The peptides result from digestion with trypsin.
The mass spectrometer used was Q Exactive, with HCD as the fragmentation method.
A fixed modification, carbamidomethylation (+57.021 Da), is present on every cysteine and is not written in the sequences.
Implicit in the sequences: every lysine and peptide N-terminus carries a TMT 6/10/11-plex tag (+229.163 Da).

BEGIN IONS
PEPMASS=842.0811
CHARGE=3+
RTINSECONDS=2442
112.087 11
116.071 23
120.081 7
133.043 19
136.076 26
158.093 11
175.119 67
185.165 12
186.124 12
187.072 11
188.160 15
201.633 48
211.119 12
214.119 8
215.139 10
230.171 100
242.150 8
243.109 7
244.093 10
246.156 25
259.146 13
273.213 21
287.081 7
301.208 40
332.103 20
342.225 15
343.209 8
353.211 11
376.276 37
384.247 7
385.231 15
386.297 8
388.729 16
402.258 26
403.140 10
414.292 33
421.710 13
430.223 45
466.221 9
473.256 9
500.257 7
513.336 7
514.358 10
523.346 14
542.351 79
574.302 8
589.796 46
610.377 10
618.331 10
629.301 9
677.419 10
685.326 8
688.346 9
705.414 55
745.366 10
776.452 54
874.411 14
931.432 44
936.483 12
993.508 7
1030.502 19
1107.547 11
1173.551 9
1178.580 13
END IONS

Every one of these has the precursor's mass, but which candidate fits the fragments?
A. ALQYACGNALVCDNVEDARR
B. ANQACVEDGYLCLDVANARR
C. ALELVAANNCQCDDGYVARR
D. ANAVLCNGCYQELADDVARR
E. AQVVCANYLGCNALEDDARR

Option A. In terms of matched b and y ions, the counts are 14 for A, 4 for B, 5 for C, 4 for D and 5 for E.

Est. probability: 99%
Ion assignments: imm. R-NH3 (112.087); imm. C(cam) (133.043); imm. Y (136.076); y1-NH3 (158.093); y1 (175.119); internal-NV-CO (186.124); internal-DA (187.072); y3++ (201.633); internal-NV (214.119); tag ion (230.171); internal-LQ (242.150); internal-GNA (243.109); y4++ (259.146); a1 (273.213); b1 (301.208); internal-CGN (332.103); y3-H2O (384.247); y3-NH3 (385.231); a2 (386.297); y3 (402.258); internal-ACGN (403.140); b2 (414.292); y7-NH3++ (421.710); y7++ (430.223); y4-NH3 (500.257); a3 (514.358); b3 (542.351); y5-NH3 (629.301); a4 (677.419); b4 (705.414); b5 (776.452); b6 (936.483); b7 (993.508); b8 (1107.547); b9 (1178.580)